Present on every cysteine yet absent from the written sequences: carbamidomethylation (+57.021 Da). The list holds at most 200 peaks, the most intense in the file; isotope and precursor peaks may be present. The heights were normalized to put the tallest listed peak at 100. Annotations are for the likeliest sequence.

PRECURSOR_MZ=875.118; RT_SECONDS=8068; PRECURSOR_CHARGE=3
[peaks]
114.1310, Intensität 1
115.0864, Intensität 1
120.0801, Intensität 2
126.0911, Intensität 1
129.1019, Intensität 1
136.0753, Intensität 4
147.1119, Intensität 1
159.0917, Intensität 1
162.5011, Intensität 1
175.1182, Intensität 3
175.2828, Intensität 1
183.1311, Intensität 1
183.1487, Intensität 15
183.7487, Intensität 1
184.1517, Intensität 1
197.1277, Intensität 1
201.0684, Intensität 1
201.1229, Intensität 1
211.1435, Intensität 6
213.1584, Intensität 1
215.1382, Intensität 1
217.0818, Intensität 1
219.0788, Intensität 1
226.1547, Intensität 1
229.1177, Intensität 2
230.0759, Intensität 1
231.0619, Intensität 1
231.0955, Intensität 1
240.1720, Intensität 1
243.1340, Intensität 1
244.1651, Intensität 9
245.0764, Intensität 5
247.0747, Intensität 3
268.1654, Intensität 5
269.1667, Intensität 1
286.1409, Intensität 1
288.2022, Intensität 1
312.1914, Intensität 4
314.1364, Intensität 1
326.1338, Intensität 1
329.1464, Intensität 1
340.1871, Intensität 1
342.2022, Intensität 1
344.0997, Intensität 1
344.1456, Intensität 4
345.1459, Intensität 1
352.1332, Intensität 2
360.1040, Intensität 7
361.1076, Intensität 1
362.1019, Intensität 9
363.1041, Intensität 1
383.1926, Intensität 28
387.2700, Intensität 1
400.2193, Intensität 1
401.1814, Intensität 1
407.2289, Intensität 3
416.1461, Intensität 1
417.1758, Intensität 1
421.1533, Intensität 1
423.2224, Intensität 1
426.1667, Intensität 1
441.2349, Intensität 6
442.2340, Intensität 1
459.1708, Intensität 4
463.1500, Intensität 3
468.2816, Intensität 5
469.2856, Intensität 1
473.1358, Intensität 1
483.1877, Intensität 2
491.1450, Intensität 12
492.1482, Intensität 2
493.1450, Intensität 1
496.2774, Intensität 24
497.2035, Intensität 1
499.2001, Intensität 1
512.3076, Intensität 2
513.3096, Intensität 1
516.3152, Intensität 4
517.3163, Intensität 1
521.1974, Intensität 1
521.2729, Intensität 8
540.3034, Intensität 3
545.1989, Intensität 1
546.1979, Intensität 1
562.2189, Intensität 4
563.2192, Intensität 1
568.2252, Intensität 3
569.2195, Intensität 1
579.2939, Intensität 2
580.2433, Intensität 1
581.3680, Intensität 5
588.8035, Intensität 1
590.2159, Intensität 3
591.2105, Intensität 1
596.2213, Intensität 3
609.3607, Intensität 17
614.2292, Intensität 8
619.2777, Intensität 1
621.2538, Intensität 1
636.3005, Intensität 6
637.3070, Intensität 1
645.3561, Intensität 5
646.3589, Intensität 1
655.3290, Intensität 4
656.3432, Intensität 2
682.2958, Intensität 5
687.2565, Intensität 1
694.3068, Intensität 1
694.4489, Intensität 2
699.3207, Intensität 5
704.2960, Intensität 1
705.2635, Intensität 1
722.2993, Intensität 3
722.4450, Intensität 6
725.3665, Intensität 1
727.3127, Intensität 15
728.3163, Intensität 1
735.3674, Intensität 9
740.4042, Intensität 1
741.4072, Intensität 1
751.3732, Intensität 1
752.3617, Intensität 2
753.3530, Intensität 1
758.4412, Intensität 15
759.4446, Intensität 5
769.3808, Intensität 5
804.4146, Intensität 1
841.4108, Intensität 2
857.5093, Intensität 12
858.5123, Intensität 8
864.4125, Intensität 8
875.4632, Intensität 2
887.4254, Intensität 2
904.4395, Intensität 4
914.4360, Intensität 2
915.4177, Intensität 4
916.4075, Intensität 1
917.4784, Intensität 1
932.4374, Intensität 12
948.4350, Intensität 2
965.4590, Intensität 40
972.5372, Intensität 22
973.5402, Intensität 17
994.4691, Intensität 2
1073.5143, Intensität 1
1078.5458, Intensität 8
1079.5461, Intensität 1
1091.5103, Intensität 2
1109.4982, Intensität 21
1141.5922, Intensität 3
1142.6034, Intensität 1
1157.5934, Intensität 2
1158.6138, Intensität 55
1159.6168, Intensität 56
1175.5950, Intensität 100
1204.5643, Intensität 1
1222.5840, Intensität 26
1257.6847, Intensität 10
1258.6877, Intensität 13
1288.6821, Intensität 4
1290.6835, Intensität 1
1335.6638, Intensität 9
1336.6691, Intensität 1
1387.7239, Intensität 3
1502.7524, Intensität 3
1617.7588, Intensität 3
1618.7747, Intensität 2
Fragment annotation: y1 = 147.1119; y2 = 244.1651; y3 = 407.2289; y4 = 521.2729; y5 = 636.3005; y6 = 735.3674; y7 = 864.4125; y8 = 965.4590; y9 = 1078.5458; y10 = 1175.5950; y11 = 1288.6821; b3 = 352.1332; b4 = 499.2001; b5 = 614.2292; b6 = 727.3127; b8 = 994.4691; b9 = 1109.4982; b10 = 1222.5840; b11 = 1335.6638; y1-18 = 129.1019; y2-18 = 226.1547; y5-17 = 619.2777; y8-17 = 948.4350; y10-18 = 1157.5934; y10-18^2 = 579.2939; b5-18 = 596.2213; b10-18 = 1204.5643; a6 = 699.3207; internal PIT = 312.1914; internal EVD-18 = 326.1338; internal VDN = 329.1464; internal DLL = 342.2022; internal EVD = 344.1456; internal PK(ac)D = 383.1926; internal YFD = 426.1667; internal PITE = 441.2349; internal GYFD = 483.1877; internal DIPK(ac) = 496.2774; internal K(ac)DLL = 512.3076; internal PITEV = 540.3034; internal PK(ac)DLL = 609.3607; internal PITEVD = 655.3290; internal PK(ac)DLLI = 722.4450; imm. F = 120.0801; imm. K(ac)-17 = 126.0911; imm. Y = 136.0753; internal EVD isotope = 345.1459; internal PITE isotope = 442.2340; internal K(ac)DLL isotope = 513.3096; y5 isotope = 637.3070; b6 isotope = 728.3163; y9 isotope = 1079.5461; b11 isotope = 1336.6691
Peptide: MGYFDIPK(ac)DLLIPITEVDNYPK (0.99)
PTMs: acetylation on K8; Elemental formula: C123H187N25O36S; Calculated mass: 2622.3291 Da; Protein: Ribonuclease J 2 (rnj2, Q99UJ7); Observed mass: 2622.332 Da; Order not shown by the fragments: M1-Y3, P7-K8
Looks chimeric with: MDDEVWDVLEEVIR (2+, m/z 874.42): y1 = 175.1182; b2 = 247.0747; y2 = 288.2022; b3 = 362.1019; y3 = 387.2700; b4 = 491.1450; y4 = 516.3152; b5 = 590.2159; y5 = 645.3561; y6 = 758.4412; y7 = 857.5093; y8 = 972.5372; y9 = 1158.6138; y10 = 1257.6847

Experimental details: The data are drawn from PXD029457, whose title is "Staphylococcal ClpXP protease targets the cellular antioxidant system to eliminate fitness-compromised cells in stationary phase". The sample was obtained from Staphylococcus aureus. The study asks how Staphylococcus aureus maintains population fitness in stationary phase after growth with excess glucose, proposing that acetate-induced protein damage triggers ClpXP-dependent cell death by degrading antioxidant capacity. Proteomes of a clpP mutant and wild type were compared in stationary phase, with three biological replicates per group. Cleaved with trypsin. MS instrument: Orbitrap Fusion Lumos.